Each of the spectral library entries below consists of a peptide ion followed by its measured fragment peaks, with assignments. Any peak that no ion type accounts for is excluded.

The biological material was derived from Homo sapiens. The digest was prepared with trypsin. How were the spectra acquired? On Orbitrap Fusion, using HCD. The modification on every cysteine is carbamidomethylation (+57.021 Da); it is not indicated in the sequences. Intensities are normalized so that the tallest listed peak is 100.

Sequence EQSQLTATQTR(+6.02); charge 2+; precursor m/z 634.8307
181.139,11.4 = y1+
240.098,33.0 = b2-H2O+
258.108,11.1 = b2+
327.129,13.0 = b3-H2O+
344.154,9.0 = internal QSQ
455.185,9.4 = b4-H2O+
511.290,20.6 = y4+
582.332,35.7 = y5+
625.818,17.9 = precursor-H2O++
683.378,100.0 = y6+
796.464,58.4 = y7+
859.429,20.4 = b8+
907.494,9.8 = y8-NH3+
924.507,17.7 = y8+
1011.555,62.3 = y9+
Match probability: 0.99

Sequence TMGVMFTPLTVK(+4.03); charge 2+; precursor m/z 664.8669
120.080,29.4 = Imm-F
129.101,30.8 = internal GV-CO
133.126,9.8 = y1-H2O+
151.137,10.3 = y1+
157.097,85.8 = internal GV
173.129,14.6 = internal TV-CO
201.123,18.1 = internal TV
205.101,90.7 = a2+
215.140,11.2 = internal LT
233.095,47.9 = b2+
272.106,13.6 = b3-H2O+
288.138,13.5 = internal MGV
290.117,75.4 = b3+
294.179,17.1 = internal TPL-H2O
312.192,19.6 = internal TPL
361.190,37.5 = a4+
389.184,19.1 = b4+
561.392,100.0 = y5+
662.443,32.4 = y6+
809.506,55.1 = y7+
940.551,96.2 = y8+
1096.638,77.5 = y10+
Match probability: 0.99

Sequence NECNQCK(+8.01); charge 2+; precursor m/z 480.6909
133.043,13.8 = Imm-C(cam)
137.116,24.3 = y1-H2O+
155.126,12.6 = y1+
216.098,45.7 = a2+
226.082,32.8 = b2-H2O+
243.108,14.4 = internal NQ
244.095,29.3 = b2+
275.080,11.0 = internal CN
297.149,12.3 = y2-H2O+
298.130,9.7 = y2-NH3+
315.158,63.3 = y2+
350.637,7.3 = y5-NH3++
386.114,9.4 = b3-H2O+
403.140,20.9 = internal CNQ
404.127,9.7 = b3+
425.204,17.4 = y3-H2O+
426.189,39.7 = y3-NH3+
443.215,23.6 = y3+
540.231,21.1 = y4-NH3+
557.260,51.1 = y4+
700.264,23.4 = y5-NH3+
717.287,100.0 = y5+
846.328,10.0 = y6+
Match probability: 0.99

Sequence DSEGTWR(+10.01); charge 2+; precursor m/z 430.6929
159.091,13.9 = Imm-W
175.071,42.6 = a2+
185.055,11.3 = b2-H2O+
185.126,32.9 = y1+
203.066,9.1 = b2+
371.206,15.9 = y2+
472.254,17.7 = y3+
511.262,14.2 = y4-H2O+
529.277,100.0 = y4+
640.309,29.5 = y5-H2O+
658.323,56.8 = y5+
Match probability: 0.99

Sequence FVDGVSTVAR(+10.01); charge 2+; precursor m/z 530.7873
120.081,51.4 = Imm-F
173.128,15.2 = internal TV-CO
185.127,9.4 = y1+
187.107,7.8 = internal VS
201.124,7.2 = internal TV
215.102,10.6 = internal VD
219.149,53.7 = a2+
247.144,9.5 = b2+
456.282,4.8 = y4+
525.303,4.3 = y5-H2O+
543.311,30.9 = y5+
642.381,4.9 = y6+
699.404,31.0 = y7+
796.412,3.7 = y8-H2O+
814.429,100.0 = y8+
913.499,12.5 = y9+
Match probability: 0.99

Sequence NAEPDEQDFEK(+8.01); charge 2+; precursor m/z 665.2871
120.080,4.6 = Imm-F
137.115,9.0 = y1-H2O+
158.092,30.0 = a2+
169.061,13.1 = b2-NH3+
186.087,45.3 = b2+
298.102,13.6 = b3-NH3+
315.130,37.7 = b3+
431.241,11.9 = y3+
508.227,13.1 = y8++
585.213,12.1 = internal PDEQD
656.319,6.7 = y5-H2O+
674.319,6.0 = y5+
785.367,9.4 = y6-H2O+
803.357,15.7 = y6+
918.389,11.0 = y7+
1015.448,100.0 = y8+
1126.483,7.1 = y9-H2O+
Match probability: 0.99